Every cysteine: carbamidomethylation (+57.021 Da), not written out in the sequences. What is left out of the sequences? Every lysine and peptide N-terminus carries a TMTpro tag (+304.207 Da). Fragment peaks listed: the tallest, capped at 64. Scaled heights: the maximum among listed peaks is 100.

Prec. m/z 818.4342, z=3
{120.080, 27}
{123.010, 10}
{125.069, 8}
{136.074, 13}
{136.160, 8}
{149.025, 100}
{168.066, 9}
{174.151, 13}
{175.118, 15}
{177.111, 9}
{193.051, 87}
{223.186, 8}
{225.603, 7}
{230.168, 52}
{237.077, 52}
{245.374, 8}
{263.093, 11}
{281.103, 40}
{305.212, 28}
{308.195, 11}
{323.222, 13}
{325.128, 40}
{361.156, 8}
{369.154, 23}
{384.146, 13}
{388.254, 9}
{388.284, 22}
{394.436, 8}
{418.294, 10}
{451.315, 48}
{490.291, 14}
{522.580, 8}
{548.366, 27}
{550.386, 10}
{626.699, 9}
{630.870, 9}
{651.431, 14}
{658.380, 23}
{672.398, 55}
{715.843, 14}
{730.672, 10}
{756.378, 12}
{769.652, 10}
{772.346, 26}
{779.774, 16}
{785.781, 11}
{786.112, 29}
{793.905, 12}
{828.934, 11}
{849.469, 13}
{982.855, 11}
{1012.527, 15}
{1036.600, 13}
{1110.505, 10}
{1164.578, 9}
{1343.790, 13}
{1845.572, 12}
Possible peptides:
* ANVS(ph)PEQPPLFTHTVK - highly likely, 90%
Modifications: phosphorylation on S4
Chemical formula: C96[13C]14H176N23[15N]4O33P
Calculated monoisotopic mass: 2452.3013 Da
Explained intensity: 30%
Bonds covered: 7 of 15
Residues the ladder does not order: A1-N2, V3-S4, P5-Q7, P8-L10, F11-H13
Peaks accounted for: y(9)++ (672.398); y(1) (451.315); precursor-H3PO4+++ isotope (786.112); cleaved tag (305.212); immonium F (120.080); b(4)-H3PO4 (658.380); b(7)-H3PO4 (1012.527); y(3) (651.431); b(2) (490.291); y(6) (1036.600); y(12)++ (849.469); y(9) (1343.790); precursor-H3PO4+++ (785.781); int(PPL) (308.195); b(7) (1110.505); y(2) (550.386)

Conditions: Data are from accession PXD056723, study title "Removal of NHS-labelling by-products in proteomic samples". Species in the dataset: Homo sapiens and Bos taurus. Experimental condition: strain: Expi293; material: cell line tryptic peptides; treatment: pooled quench conditions; extract: phosphopeptide enriched (Zr IMAC); pooled channels: Tris, hydroxylamine, methylamine quench. Cleavage enzyme: trypsin. Fragmentation was carried out by HCD, with Orbitrap Ascend as the instrument.